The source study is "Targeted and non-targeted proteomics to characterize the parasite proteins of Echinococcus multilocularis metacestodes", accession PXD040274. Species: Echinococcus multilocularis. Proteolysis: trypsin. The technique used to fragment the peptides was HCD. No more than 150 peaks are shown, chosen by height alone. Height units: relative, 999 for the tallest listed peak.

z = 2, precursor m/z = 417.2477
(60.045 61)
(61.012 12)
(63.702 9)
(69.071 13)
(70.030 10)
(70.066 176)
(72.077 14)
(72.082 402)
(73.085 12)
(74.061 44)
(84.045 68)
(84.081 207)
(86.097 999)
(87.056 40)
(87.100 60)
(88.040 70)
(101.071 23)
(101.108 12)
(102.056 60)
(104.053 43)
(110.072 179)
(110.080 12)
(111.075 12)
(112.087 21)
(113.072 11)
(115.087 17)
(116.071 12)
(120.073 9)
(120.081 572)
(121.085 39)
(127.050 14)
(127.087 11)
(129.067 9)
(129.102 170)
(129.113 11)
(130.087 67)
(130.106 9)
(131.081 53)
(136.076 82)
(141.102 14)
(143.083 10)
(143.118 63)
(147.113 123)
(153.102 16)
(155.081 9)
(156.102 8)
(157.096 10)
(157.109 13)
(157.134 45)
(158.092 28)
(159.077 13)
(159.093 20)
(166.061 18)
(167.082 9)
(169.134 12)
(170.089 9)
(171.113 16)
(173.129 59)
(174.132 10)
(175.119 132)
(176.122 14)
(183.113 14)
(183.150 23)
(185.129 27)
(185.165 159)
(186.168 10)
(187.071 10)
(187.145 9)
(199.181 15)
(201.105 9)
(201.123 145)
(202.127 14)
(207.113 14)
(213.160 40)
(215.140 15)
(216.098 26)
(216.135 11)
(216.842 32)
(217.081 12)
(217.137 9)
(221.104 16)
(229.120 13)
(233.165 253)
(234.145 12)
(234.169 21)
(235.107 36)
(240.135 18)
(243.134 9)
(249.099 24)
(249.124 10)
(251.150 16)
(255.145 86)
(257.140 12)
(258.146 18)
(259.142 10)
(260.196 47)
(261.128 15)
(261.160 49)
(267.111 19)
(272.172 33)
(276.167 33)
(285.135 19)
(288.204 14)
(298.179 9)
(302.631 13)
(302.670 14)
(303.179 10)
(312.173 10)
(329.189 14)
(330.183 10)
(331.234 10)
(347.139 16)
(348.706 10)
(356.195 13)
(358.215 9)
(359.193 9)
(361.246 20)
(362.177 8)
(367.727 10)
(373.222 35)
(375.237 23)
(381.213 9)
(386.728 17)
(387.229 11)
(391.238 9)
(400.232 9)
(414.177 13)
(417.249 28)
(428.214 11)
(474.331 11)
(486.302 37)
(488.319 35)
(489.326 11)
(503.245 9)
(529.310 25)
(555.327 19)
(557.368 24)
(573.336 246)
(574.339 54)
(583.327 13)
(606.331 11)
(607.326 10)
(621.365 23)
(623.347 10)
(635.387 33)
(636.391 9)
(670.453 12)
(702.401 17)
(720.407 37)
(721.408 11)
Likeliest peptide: LFSLTPR
P(correct): 99%
Other contenders: none in contention
Modifications: none | Chemical formula: C39H64N10O10 | Explained intensity: 51% | Bonds covered: 6 of 6 | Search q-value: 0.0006 | Source protein: Proteasome subunit alpha type-6 (EmuJ_000877400, A0A068YCY5) | Protein positions: 69-75 | Observed mass: 832.481 Da
Fragment ions:
- y1, 175.119
- y2, 272.172
- y3, 373.222
- y4, 486.302
- y5, 573.336
- y6, 720.407
- b2, 261.160
- y1-H2O, 157.109
- y1-NH3, 158.092
- y2-NH3, 255.145
- y3-NH3, 356.195
- y5-H2O, 555.327
- b3-H2O, 330.183
- a2, 233.165
- p++, 417.249
- int(SL-CO), 173.129
- int(SL-H2O), 183.113
- int(LT-CO), 187.145
- int(SL), 201.123
- int(FS-CO), 207.113
- int(LT), 215.140
- int(FS), 235.107
- Imm-S, 60.045
- Imm-P, 70.066
- Imm-T, 74.061
- Imm-L/I, 86.097
- Imm-R-NH3, 112.087
- Imm-F, 120.081
- Imm-R, 129.113
- Imm-L/I M+1, 87.100
- Imm-F M+1, 121.085
- int(SL-CO) M+1, 174.132
- y1 M+1, 176.122
- int(SL) M+1, 202.127
- a2 M+1, 234.169
- y5 M+1, 574.339
- y6 M+1, 721.408